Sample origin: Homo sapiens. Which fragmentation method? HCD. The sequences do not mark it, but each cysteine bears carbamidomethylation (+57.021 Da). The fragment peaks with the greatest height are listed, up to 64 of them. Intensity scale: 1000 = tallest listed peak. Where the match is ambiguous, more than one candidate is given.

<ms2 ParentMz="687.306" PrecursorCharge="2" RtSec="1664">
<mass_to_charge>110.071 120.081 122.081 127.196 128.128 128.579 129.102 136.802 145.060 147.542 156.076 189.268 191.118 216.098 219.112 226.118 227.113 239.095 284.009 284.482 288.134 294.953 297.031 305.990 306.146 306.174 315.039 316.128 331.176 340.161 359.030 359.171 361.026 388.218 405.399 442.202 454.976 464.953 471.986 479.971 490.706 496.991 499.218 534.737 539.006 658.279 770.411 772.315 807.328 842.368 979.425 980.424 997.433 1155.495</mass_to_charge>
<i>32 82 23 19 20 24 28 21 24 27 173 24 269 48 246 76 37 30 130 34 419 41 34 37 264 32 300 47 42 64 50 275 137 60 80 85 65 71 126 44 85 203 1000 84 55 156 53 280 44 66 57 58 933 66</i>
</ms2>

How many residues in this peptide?
Its length is 13 residues.

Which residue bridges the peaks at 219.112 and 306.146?
The spacing comes out at 87.034. That corresponds to serine (S), residue mass 87.032.

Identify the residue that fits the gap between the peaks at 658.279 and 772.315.
The gap comes to 114.036. The residue that fits is asparagine (N), residue mass 114.043.

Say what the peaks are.
110.07 imm H; 120.08 imm F; 156.08 y1; 191.12 a2; 216.10 int(SQ); 219.11 b2; 226.12 int(PQ); 227.11 y2; 288.13 b3-H2O; 306.15 b3; 340.16 int(PQN); 359.17 b4-H2O; 442.20 y4; 490.71 y9-NH3²⁺; 499.22 y9²⁺; 534.74 y10²⁺; 658.28 y6; 772.32 y7; 979.43 y9-H2O; 980.42 y9-H2O iso1; 997.43 y9; 1155.50 y11

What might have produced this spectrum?
AFSAPQNSESQAH
Chance of being right: 99%

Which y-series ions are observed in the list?
y1, y2, y4, y6, y7, y9, y10 and y11.

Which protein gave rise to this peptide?
DNA mismatch repair protein Msh6 (MSH6, P52701), residues 339 to 351.

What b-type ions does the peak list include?
b2 and b3.